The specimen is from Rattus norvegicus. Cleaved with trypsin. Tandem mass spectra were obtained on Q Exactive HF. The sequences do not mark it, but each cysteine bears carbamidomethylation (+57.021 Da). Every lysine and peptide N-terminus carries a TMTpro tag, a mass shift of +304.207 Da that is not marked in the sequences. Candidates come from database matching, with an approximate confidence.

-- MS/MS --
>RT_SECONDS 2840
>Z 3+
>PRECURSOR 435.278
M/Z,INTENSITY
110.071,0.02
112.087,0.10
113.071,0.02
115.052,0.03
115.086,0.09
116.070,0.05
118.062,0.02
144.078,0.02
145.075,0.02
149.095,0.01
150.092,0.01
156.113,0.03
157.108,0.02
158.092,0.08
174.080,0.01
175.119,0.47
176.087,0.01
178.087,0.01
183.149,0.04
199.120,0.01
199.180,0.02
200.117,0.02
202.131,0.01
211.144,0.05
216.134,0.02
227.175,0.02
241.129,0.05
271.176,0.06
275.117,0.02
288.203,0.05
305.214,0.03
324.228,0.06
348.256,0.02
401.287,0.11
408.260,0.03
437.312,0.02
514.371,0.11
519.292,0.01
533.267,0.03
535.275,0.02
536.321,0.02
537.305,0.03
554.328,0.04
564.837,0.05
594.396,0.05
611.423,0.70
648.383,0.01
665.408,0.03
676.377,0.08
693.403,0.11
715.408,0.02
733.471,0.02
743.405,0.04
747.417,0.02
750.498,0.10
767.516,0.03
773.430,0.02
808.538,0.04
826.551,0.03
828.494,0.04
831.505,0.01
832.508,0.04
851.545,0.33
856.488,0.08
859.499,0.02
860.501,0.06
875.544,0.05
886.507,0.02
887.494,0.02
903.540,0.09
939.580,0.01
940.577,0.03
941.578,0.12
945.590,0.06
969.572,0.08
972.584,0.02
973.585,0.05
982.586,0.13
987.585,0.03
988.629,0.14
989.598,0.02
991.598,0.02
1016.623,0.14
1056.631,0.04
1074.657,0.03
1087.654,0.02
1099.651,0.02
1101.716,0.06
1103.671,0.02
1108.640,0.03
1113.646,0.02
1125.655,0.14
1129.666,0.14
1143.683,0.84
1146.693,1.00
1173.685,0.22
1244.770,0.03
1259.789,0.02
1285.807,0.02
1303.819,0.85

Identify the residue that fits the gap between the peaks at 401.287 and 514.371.
The gap amounts to 113.084; the matching residue is leucine or isoleucine (L/I) at residue mass 113.084.

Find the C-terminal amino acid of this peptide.
R = arginine.

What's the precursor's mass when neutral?
Computed: 1302.812 Da. Method: (m/z − 1.00728) × 3.

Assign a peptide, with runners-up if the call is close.
MTRPLLLR (prob. 99%)

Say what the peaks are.
1303.819 [parent], 611.423 [y(5)], 175.119 [y(1)], 851.545 [y(7)-NH3], 1016.623 [b(6)], 988.629 [a(6)], 693.403 [b(3)], 514.371 [y(4)], 401.287 [y(3)], 750.498 [y(6)-NH3], 112.087 [imm R-NH3], 903.540 [b(5)], 158.092 [y(1)-NH3], 676.377 [b(3)-NH3], 271.176 [y(2)-NH3], 324.228 [int(PLL)], 288.203 [y(2)], 875.544 [a(5)], 594.396 [y(5)-NH3], 537.305 [b(2)], 665.408 [a(3)], 305.214 [tag ion], 408.260 [a(1)], 886.507 [b(5)-NH3], 773.430 [b(4)-NH3], 157.108 [y(1)-H2O], 437.312 [int(PLLL)], 519.292 [b(2)-H2O]

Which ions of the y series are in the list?
y1, y2, y3, y4 and y5.

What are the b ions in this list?
b2, b3, b5 and b6.

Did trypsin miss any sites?
None were missed.

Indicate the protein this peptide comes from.
Copine-7 (Cpne7, H1UBN0), residues 124 to 131 (other genes whose proteins hold it: 1).